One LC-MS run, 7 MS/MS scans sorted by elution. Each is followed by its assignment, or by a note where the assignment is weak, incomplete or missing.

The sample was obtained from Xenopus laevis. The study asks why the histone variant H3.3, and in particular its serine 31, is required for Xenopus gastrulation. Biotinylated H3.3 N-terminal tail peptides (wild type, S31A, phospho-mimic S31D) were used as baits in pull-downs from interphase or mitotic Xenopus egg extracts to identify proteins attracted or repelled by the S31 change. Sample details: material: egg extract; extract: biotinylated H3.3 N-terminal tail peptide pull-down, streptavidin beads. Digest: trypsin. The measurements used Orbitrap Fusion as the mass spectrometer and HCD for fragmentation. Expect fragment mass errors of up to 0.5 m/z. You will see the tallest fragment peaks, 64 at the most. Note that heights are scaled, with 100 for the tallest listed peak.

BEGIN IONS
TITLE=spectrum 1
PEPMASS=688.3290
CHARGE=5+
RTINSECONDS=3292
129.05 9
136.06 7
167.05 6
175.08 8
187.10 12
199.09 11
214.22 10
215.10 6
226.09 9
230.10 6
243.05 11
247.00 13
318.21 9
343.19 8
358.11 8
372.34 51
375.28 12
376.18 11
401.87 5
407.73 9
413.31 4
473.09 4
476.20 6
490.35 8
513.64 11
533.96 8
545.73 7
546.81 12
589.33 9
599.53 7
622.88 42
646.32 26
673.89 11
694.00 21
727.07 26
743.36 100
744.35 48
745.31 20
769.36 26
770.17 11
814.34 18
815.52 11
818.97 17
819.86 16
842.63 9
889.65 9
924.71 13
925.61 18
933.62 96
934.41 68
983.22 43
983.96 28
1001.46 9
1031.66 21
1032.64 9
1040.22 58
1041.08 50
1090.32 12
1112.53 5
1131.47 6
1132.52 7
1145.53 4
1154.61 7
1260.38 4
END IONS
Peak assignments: 175.08 [y(1)+ +R] | 375.28 [y(3)+ +LS] | 490.35 [y(4)+ +D] | 589.33 [y(5)+ +V] | 646.32 [y(6)+ +G] | 743.36 [y(7)+ +P] | 372.34 [y(7)++] | 814.34 [y(8)+ +A] | 407.73 [y(8)++] | 1131.47 [y(11)+ +MDA] | 1260.38 [y(12)+ +E] | 243.05 [b(2)+ +KN] | 769.36 [b(13)++] | 818.97 [b(14)++ +V] | 933.62 [b(17)++ +GGD] | 622.88 [b(17)+++] | 983.22 [b(18)++ +V] | 1040.22 [b(19)++ +N] | 694.00 [b(19)+++] | 358.11 [y(3)-NH3+] | 473.09 [y(4)-NH3+] | 1112.53 [y(22)-H2O++] | 226.09 [b(2)-NH3+] | 744.35 [y(7)+ iso1] | 815.52 [y(8)+ iso1]
Peptide matches:
* KNHEEEMNALRGQVGGDVNVEMDAAPGVDLSR (99%)
Modifications: none | Precursor error: -0.4 ppm | Share of listed intensity explained: 56% | Bond coverage: 15 of 31 | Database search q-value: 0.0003 | Measured neutral mass: 3436.609 Da

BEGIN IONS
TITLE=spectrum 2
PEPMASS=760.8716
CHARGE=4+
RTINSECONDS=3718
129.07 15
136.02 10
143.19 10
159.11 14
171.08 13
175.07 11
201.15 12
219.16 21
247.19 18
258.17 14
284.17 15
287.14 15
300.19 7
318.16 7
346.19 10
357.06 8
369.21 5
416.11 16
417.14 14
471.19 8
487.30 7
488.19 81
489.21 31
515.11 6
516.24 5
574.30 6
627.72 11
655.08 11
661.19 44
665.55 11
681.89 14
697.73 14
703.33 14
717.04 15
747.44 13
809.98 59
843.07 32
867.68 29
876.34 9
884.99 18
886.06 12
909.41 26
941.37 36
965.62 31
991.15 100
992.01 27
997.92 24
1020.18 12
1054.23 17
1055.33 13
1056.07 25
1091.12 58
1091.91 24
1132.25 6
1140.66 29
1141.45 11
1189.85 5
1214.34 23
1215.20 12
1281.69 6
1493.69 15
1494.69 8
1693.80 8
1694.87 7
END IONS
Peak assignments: 175.07 [y(1)+ +R] | 488.19 [y(4)+ +PSE] | 884.99 [y(14)++] | 991.15 [y(16)++ +PD] | 661.19 [y(16)+++] | 1091.12 [y(18)++ +AE] | 1140.66 [y(19)++ +V] | 1214.34 [y(20)++ +F] | 809.98 [y(20)+++] | 843.07 [y(21)+++ +V] | 159.11 [b(2)+ +TG] | 287.14 [b(3)+ +Q] | 416.11 [b(4)+ +E] | 515.11 [b(5)+ +V] | 258.17 [b(5)++] | 471.19 [y(4)-NH3+] | 487.30 [a(5)+] | 136.02 [immonium Y] | 489.21 [y(4)+ iso1]
Peptide matches:
* TGQEVVFVAEPDNKNTYRFELDPSER (99%)
Modifications: none | Precursor error: -0.0 ppm | Share of listed intensity explained: 48% | Bond coverage: 11 of 25 | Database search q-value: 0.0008 | Measured neutral mass: 3039.457 Da

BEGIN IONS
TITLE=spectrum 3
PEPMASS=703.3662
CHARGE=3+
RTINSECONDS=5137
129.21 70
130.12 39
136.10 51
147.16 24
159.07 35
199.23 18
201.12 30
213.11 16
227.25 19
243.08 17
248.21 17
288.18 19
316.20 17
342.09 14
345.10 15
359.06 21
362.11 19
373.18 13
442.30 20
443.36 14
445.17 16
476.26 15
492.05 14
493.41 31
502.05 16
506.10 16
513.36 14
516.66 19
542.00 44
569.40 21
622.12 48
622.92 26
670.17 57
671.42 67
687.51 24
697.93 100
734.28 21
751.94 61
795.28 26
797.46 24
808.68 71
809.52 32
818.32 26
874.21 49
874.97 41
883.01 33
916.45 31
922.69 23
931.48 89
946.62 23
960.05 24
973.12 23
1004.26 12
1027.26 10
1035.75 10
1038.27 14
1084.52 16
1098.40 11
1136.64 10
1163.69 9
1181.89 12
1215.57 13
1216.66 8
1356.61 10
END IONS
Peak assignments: 147.16 [y(1)+ +K] | 248.21 [y(2)+ +T] | 362.11 [y(3)+ +N] | 493.41 [y(4)+ +M] | 622.12 [y(15)+++] | 542.00 [b(9)++] | 687.51 [b(11)++ +YQ] | 751.94 [b(12)++ +E] | 808.68 [b(13)++ +L] | 874.21 [b(14)++ +M] | 129.21 [y(1)-H2O+] | 345.10 [y(3)-NH3+] | 476.26 [y(4)-NH3+] | 136.10 [immonium Y]
Peptide matches:
* EDLARLLRDYQELMNTK (95%)
Modifications: none | Precursor error: +1.7 ppm | Share of listed intensity explained: 31% | Bond coverage: 8 of 16 | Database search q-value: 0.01 | Measured neutral mass: 2107.077 Da

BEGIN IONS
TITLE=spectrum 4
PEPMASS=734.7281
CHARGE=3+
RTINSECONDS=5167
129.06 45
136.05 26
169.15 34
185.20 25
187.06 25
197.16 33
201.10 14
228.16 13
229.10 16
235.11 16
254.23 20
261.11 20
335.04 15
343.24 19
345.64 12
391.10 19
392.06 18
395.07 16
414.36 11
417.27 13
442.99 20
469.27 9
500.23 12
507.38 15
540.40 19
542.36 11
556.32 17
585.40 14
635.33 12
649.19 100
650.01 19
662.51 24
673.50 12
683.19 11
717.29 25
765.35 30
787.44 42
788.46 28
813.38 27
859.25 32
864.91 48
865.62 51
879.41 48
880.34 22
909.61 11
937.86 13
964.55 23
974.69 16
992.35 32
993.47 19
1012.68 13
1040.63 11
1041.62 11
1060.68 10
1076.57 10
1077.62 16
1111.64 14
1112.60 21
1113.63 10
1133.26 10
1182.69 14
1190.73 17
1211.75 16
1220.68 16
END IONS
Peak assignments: 261.11 [y(3)+ +GGK] | 765.35 [y(8)+] | 879.41 [y(9)+ +N] | 992.35 [y(10)+ +I] | 417.27 [b(3)+ +FRI] | 787.44 [b(7)+] | 442.99 [b(8)++ +P] | 1040.63 [b(10)+ +VG] | 1111.64 [b(11)+ +A] | 556.32 [b(11)++] | 662.51 [b(13)++ +VI] | 129.06 [y(1)-H2O+] | 187.06 [y(2)-NH3+] | 880.34 [y(9)+ iso1] | 993.47 [y(10)+ iso1]
Peptide matches:
* FRISLGLPVGAVINCADNTGGK (90%)
Modifications: none | Precursor error: -0.1 ppm | Share of listed intensity explained: 28% | Bond coverage: 9 of 21 | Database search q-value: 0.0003 | Measured neutral mass: 2201.162 Da

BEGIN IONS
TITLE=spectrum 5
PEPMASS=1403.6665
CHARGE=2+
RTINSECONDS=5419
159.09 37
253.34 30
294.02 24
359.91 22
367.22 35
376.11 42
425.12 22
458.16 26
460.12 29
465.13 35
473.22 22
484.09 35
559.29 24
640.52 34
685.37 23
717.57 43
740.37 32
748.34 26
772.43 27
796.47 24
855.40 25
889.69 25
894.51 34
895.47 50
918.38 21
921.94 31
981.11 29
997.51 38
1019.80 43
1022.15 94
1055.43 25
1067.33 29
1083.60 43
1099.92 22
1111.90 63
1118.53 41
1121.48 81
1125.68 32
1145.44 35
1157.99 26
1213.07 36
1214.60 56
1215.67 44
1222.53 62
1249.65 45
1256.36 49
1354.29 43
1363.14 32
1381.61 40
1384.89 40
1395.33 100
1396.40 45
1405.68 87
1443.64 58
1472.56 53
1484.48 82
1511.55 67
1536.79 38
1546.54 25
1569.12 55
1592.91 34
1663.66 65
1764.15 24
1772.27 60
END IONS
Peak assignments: 376.11 [y(3)+ +QTK] | 894.51 [y(9)+] | 1121.48 [y(11)+ +NI] | 1222.53 [y(12)+ +T] | 1592.91 [y(15)+ +WAL] | 1663.66 [y(16)+ +A] | 367.22 [b(3)+ +HDN] | 796.47 [b(7)+] | 1214.60 [b(11)+] | 473.22 [y(4)-H2O+] | 1055.43 [b(9)-NH3+] | 159.09 [immonium W] | 1215.67 [b(11)+ iso1]
Peptide matches:
* HDNSTLQFEAAWALTNIASGTSDQTK (90%)
Modifications: none | Precursor error: -0.8 ppm | Share of listed intensity explained: 21% | Bond coverage: 8 of 25 | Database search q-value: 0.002 | Measured neutral mass: 2805.318 Da

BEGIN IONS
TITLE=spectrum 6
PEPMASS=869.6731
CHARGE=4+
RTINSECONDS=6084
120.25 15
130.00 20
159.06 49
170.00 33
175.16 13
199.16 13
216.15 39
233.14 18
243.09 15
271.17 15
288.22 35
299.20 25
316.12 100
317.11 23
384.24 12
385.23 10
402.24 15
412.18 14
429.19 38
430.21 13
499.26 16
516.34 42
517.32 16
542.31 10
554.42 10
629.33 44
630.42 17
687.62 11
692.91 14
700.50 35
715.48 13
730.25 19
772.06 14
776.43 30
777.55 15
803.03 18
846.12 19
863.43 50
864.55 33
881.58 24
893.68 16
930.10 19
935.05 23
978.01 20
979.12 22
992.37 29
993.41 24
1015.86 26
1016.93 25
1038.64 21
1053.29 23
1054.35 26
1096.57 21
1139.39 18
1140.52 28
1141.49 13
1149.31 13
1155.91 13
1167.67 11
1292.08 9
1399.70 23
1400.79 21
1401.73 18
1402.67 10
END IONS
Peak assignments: 175.16 [y(1)+ +R] | 288.22 [y(2)+ +I] | 776.43 [y(7)+] | 863.43 [y(8)+ +S] | 1139.39 [y(20)++] | 1054.35 [y(28)+++] | 316.12 [b(3)+ +EEG] | 216.15 [b(4)++ +D] | 803.03 [b(14)++] | 1038.64 [b(18)++] | 692.91 [b(18)+++] | 930.10 [b(25)+++] | 271.17 [y(2)-NH3+] | 1096.57 [y(10)-NH3+] | 777.55 [y(7)+ iso1] | 864.55 [y(8)+ iso1]
Peptide matches:
* EEGDSVTRNPLHLRNQDNACLYSSSSLNSIR (65%)
Measured neutral mass: 3474.663 Da

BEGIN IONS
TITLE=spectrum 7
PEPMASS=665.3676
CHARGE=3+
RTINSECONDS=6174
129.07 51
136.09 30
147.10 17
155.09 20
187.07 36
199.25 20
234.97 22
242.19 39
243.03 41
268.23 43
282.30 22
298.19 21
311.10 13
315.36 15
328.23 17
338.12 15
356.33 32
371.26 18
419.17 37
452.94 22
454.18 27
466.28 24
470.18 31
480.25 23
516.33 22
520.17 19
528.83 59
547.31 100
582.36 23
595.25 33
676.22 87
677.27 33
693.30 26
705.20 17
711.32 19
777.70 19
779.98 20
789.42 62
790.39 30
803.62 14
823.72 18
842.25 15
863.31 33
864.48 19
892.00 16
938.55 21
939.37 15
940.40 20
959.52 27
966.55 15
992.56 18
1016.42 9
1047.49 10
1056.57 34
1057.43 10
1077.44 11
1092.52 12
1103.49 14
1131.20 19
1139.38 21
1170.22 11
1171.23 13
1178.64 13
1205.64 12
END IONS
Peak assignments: 147.10 [y(1)+ +K] | 419.17 [y(4)+ +SQG] | 547.31 [y(6)+ +GA] | 676.22 [y(7)+ +E] | 789.42 [y(8)+ +I] | 959.52 [y(10)+ +GI] | 480.25 [y(10)++] | 1056.57 [y(11)+ +P] | 528.83 [y(11)++] | 129.07 [b(2)+ +GA] | 243.03 [b(3)+ +N] | 356.33 [b(4)+ +I] | 938.55 [b(9)+] | 1092.52 [b(11)+ +PG] | 1205.64 [b(12)+ +I] | 187.07 [y(2)-NH3+] | 466.28 [b(5)-H2O+] | 328.23 [a(4)+] | 677.27 [y(7)+ iso1] | 790.39 [y(8)+ iso1] | 939.37 [b(9)+ iso1] | 1057.43 [y(11)+ iso1]
Peptide matches:
* GANIQLLDLPGIIEGASQGK (99%)
Modifications: none | Precursor error: -1.7 ppm | Share of listed intensity explained: 48% | Bond coverage: 11 of 19 | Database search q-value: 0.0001 | Measured neutral mass: 1993.081 Da